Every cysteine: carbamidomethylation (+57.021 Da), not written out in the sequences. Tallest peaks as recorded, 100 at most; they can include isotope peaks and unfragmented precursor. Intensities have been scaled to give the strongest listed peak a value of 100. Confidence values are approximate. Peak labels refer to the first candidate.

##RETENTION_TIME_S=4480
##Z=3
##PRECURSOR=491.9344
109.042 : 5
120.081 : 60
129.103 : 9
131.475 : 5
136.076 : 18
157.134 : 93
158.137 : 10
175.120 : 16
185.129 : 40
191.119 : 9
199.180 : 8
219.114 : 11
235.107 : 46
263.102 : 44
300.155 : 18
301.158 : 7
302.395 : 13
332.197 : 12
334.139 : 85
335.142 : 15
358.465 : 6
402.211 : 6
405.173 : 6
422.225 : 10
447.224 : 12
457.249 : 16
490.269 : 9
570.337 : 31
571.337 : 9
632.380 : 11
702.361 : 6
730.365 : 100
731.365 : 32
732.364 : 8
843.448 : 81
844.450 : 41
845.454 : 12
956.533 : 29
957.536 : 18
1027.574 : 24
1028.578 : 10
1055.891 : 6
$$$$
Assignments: y1 +R at 175.120, y4 +D[-18.0106]GK at 457.249, y5 +L at 570.337, y6 +C at 730.365, y7 +L at 843.448, y7^2+ at 422.225, y8 +L at 956.533, y9 +A at 1027.574, b2 +LA at 185.129, b3 +D at 300.155, b4 +F at 447.224, a2 at 157.134, internal-FA-CO at 191.119, internal-FA at 219.114, internal-DF-CO at 235.107, internal-DF at 263.102, internal-FAL at 332.197, internal-ADF at 334.139, Imm-F at 120.081, a2 isotope at 158.137, b3 isotope at 301.158, internal-ADF isotope at 335.142, y5 isotope at 571.337, y6 isotope at 731.365, y6 2nd isotope at 732.364, y7 isotope at 844.450, y7 2nd isotope at 845.454, y8 isotope at 957.536, y9 isotope at 1028.578
Match: LADFALLCLD[-18.0106]GKR, good
Molecular formula: C66H108N18O18S | Monoisotopic mass: 1472.7810 Da | Precursor mass error: +0.3 ppm | Organism: Homo sapiens | Neutral mass: 1472.781 Da | Order taken from the database: L1-A2, D10-K12

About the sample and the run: The biological source of the sample is Homo sapiens. Human fingertip amputations were treated with a silicone finger cap with a reservoir from which wound fluid was collected at regular intervals during regeneration. Wound fluid proteomes were profiled by gel-based LC-MS/MS to characterize four clinically defined regeneration phases (coagulation, hypergranulation, proliferation, epithelialization). Each wound fluid sample was separated on a gel and cut into several regions that were measured separately. Conditions of this sample: material: wound fluid; clinical group: fingertip amputation wound; treatment: silicone finger cap. Enzymatic digestion was performed using trypsin. The experiment used Q Exactive HF as its mass spectrometer.